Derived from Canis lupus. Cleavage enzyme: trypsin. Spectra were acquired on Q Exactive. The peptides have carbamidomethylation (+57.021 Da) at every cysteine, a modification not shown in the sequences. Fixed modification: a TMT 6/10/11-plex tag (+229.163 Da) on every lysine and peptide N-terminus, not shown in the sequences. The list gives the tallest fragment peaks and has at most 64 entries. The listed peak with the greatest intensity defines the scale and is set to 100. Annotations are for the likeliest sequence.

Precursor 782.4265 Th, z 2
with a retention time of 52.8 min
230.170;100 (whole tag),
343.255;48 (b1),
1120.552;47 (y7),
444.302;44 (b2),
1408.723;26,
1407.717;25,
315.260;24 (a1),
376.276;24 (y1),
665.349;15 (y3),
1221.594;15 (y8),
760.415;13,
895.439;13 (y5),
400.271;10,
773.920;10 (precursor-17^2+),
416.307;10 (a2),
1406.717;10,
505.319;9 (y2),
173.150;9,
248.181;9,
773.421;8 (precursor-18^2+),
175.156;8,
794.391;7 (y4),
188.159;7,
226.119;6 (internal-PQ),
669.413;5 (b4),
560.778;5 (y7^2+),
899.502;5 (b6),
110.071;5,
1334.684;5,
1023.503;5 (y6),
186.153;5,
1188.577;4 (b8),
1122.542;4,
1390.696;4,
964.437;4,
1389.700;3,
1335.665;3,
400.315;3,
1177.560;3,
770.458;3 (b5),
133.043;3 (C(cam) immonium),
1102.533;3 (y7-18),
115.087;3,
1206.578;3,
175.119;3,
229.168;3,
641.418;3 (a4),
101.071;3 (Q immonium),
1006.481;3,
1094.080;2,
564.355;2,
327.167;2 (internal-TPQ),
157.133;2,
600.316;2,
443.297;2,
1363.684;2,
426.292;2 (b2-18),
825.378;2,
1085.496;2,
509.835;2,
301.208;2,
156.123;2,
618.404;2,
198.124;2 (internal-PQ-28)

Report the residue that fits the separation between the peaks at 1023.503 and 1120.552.
gap=97.049; residue=proline (P); residue mass=97.053

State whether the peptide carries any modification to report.
None to report.

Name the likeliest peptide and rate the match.
LTPQTECEK, probability 99%

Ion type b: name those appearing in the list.
b1, b2, b4, b5, b6 and b8.

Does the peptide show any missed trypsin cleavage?
No, none.

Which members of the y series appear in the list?
y1, y2, y3, y4, y5, y6, y7 and y8.